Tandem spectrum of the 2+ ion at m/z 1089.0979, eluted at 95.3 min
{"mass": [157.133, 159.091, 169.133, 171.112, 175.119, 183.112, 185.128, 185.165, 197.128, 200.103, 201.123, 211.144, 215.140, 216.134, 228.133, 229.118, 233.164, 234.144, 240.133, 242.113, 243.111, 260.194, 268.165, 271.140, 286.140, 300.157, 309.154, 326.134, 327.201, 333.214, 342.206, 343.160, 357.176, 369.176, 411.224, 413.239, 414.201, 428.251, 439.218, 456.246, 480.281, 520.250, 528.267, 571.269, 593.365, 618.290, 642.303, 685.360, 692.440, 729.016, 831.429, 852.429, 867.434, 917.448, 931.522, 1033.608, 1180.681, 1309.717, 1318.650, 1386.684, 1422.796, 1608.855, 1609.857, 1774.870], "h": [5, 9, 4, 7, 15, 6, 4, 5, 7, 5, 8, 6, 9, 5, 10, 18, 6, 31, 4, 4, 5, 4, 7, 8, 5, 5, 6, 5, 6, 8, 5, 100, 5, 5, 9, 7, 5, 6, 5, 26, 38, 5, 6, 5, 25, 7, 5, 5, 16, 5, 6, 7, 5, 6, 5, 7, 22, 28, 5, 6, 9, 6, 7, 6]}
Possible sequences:
- LNDLLDALEFNQVVIFVSK, probability 99%
Modifications: none | Chemical formula: C101H161N23O30 | Monoisotopic mass: 2176.1780 Da | Precursor mass error: +1.5 ppm | Share of listed intensity explained: 65% | Protein match: RNA helicase (helicase_5, B7GEM2) | Position in protein: 280-298 | Taxon: Phaeodactylum tricornutum | Precursor neutral mass: 2176.181 Da | Stretches of unproven order: L1-N2, D6-A7, N11-Q12, S18-K19
Peaks accounted for: [(157.13, "internal-AL-CO"), (185.13, "internal-AL"), (201.12, "internal-DL-CO"), (216.13, "y2-H2O"), (228.13, "b2"), (229.12, "internal-DL"), (234.14, "y2"), (243.11, "internal-NQ"), (300.16, "internal-LDA"), (326.13, "b3-NH3"), (327.20, "internal-QVV"), (333.21, "y3"), (343.16, "b3"), (413.24, "internal-LLDA"), (428.25, "a4"), (439.22, "b4-NH3"), (456.25, "b4"), (480.28, "y4"), (593.37, "y5"), (692.44, "y6"), (1033.61, "y9"), (1180.68, "y10"), (1309.72, "y11"), (1386.68, "b12"), (1422.80, "y12"), (1608.86, "y14"), (1609.86, "y14 13C")]

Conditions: Material from Phaeodactylum tricornutum was analysed. Sample details: material: cells. Digestion protease: trypsin. The mass spectrometer was Q Exactive Plus.